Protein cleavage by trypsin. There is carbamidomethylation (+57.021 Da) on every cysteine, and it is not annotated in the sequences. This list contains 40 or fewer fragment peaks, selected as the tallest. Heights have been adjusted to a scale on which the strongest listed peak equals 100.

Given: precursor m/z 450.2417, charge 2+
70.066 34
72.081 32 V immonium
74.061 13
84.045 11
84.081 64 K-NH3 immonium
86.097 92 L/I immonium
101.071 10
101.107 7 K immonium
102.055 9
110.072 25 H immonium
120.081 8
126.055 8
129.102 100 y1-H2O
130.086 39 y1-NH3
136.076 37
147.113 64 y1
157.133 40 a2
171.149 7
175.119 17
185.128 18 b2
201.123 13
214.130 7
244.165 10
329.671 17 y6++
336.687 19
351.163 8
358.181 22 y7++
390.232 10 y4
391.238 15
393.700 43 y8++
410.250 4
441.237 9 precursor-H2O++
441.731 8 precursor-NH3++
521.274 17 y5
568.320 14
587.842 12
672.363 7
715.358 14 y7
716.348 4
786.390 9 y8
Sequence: LAGHMGSVK
Conf.: secure
Modifications: none | Precursor error: -0.7 ppm | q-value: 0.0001 | Order not fixed by the main ion series: G6-V8